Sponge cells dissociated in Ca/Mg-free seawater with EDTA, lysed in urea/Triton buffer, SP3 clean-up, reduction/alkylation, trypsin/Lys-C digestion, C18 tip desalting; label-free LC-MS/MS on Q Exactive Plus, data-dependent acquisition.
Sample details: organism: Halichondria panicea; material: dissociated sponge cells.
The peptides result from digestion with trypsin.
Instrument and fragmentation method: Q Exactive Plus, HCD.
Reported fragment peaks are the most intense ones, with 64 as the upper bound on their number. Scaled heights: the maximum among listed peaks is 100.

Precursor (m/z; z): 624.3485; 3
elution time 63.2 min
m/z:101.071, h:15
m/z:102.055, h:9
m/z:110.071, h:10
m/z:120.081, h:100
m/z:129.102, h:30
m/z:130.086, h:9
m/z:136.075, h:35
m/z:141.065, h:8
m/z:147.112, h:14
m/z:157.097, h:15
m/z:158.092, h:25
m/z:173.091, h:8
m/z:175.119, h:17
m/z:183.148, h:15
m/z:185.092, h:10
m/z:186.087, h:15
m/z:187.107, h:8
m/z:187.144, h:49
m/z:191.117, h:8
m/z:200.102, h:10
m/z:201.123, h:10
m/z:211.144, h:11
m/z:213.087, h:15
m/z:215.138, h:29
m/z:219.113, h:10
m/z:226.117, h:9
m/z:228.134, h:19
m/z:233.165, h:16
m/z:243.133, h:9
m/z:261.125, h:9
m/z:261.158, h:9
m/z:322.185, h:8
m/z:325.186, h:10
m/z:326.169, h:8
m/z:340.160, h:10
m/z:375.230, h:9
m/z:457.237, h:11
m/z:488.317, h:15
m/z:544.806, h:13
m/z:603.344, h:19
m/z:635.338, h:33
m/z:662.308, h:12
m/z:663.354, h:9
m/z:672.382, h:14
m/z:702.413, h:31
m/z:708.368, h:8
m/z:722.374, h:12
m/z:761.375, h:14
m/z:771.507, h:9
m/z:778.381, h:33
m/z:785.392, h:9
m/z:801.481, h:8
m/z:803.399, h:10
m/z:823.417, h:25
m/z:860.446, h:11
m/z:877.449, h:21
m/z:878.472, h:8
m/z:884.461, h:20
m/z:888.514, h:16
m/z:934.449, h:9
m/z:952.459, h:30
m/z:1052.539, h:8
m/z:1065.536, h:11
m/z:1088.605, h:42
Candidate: AFRVPTPDVSVVDLTVR - firm, 99%
Monoisotopic mass: 1870.0312 Da
Error: -4.0 ppm
Bonds covered: 10 of 16
Measured neutral mass: 1870.024 Da
Marked peaks:
120.081 → imm F
158.092 → y(1)-NH3
175.119 → y(1)
191.117 → a(2)
219.113 → b(2)
375.230 → y(3)
488.317 → y(4)
603.344 → y(5)
672.382 → b(6)
702.413 → y(6)
801.481 → y(7)
884.461 → b(8)
888.514 → y(8)